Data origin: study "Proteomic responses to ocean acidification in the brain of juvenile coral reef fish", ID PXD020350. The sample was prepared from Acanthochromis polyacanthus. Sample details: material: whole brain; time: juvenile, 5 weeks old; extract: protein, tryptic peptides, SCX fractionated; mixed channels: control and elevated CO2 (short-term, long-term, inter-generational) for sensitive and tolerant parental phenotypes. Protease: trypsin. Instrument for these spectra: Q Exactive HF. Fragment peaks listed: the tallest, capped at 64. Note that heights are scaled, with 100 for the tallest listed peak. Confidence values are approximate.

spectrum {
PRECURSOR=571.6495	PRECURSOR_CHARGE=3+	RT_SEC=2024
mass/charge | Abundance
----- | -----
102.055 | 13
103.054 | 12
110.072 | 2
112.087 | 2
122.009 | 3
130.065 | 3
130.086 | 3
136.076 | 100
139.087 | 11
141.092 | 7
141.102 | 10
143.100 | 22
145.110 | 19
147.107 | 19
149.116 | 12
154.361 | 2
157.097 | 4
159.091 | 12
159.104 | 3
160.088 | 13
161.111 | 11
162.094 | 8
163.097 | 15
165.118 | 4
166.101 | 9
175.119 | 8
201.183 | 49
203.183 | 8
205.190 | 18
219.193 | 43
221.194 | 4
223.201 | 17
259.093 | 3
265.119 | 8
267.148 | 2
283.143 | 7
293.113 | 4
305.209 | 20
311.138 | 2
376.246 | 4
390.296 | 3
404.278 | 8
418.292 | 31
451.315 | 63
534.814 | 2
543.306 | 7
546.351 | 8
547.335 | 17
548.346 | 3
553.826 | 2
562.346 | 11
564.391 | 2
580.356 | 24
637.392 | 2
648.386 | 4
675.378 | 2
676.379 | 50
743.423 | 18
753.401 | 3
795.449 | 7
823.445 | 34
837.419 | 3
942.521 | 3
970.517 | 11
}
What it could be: {"[iTRAQ8plex]-IEEFFYEK[iTRAQ8plex]": "high"}
PTMs: an iTRAQ 8-plex tag on the N-terminus and an iTRAQ 8-plex tag on K8
Calculated monoisotopic mass: 1711.9282 Da
Mass error: -0.9 ppm
Explained intensity: 52%
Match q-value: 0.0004
From protein: Endophilin-B1 (SH3GLB2, A0A3Q1EX46)
Position in protein: 76-83
Species: Acanthochromis polyacanthus
Residues whose order the peaks leave open: none
Fragment matches: y1+ +K[iTRAQ8plex] = 451.315, y2+ +E = 580.356, y3+ +Y = 743.423, b1+ +[iTRAQ8plex]-I = 418.292, b2+ +E = 547.335, b3+ +E = 676.379, b4+ +F = 823.445, b5+ +F = 970.517, y2-H2O+ = 562.346, a1+ = 390.296, a3+ = 648.386, a4+ = 795.449, a5+ = 942.521, internal-EE = 259.093, internal-YE-CO = 265.119, internal-FY-CO = 283.143, internal-YE = 293.113, internal-FY = 311.138, Imm-E = 102.055, Imm-Y = 136.076, intact tag = 305.209